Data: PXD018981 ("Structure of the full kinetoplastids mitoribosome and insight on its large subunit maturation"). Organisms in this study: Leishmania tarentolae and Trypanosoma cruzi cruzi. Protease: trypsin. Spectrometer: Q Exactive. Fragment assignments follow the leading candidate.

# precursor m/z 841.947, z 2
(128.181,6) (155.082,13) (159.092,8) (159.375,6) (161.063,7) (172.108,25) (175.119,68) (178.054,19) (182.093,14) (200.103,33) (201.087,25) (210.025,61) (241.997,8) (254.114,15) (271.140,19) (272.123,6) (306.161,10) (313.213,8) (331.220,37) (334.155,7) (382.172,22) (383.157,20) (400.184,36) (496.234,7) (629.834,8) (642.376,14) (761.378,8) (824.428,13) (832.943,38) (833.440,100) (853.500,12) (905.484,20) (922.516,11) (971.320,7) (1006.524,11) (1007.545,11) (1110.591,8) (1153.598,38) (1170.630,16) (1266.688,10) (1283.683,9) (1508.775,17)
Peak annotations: 172.108 -> a2; 175.119 -> y1; 182.093 -> b2-H2O; 200.103 -> b2; 201.087 -> AE internal; 254.114 -> b3-NH3; 271.140 -> b3; 272.123 -> AAE internal; 313.213 -> y2-H2O; 331.220 -> y2; 382.172 -> b4-H2O; 383.157 -> b4-NH3; 400.184 -> b4; 761.378 -> b7; 832.943 -> parent-H2O 2+; 833.440 -> parent-NH3 2+; 905.484 -> y7-NH3; 922.516 -> y7; 1153.598 -> y9-NH3; 1170.630 -> y9; 1266.688 -> y10-NH3; 1508.775 -> b13
Ranking: {"QAAEIFTSYVLERR": "99%"}
Chemical formula: C75H119N21O23
Theoretical neutral mass: 1681.8788 Da
Neutral mass: 1681.879 Da
Stretches of unproven order: Q1-A2, F6-T7, S8-E12